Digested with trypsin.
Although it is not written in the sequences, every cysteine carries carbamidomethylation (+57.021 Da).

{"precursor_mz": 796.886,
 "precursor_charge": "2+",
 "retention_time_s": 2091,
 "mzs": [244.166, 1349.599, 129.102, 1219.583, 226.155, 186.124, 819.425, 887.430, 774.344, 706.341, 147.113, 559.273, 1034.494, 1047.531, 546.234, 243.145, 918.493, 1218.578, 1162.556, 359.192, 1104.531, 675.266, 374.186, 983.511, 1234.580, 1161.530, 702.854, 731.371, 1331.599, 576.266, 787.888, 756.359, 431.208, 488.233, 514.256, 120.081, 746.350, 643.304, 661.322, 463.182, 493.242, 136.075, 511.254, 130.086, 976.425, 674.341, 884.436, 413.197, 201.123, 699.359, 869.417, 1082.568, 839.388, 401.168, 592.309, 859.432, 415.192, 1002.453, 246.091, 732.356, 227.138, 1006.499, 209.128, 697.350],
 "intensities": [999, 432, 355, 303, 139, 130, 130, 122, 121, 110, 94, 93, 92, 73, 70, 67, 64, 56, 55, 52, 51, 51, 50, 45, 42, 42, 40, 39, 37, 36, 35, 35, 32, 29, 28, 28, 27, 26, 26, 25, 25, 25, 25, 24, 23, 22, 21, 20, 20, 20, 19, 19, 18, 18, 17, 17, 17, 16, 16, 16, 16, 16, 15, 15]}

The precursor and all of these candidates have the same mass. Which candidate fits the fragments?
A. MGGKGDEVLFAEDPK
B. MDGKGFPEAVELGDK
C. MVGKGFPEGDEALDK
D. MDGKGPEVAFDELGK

Best fit: A
For the b and y ions, the match counts are 23 for A, 3 for B, 4 for C and 2 for D.

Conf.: 99%
Peak labels: 120.081 is Imm-F, 129.102 is y1-H2O, 130.086 is y1-NH3, 147.113 is y1, 186.124 is internal GK, 226.155 is y2-H2O, 227.138 is y2-NH3, 243.145 is internal GGK, 244.166 is y2, 246.091 is b3, 359.192 is y3, 374.186 is b4, 401.168 is internal GDEV, 413.197 is b5-H2O, 431.208 is b5, 463.182 is internal FAED, 488.233 is y4, 546.234 is b6, 559.273 is y5, 674.341 is y12 2+, 702.854 is y13 2+, 706.341 is y6, 731.371 is y14 2+, 746.350 is a8, 774.344 is b8, 819.425 is y7, 859.432 is a9, 869.417 is b9-H2O, 887.430 is b9, 918.493 is y8, 1006.499 is a10, 1034.494 is b10, 1047.531 is y9, 1162.556 is y10, 1219.583 is y11, 1234.580 is b12, 1331.599 is b13-H2O, 1349.599 is b13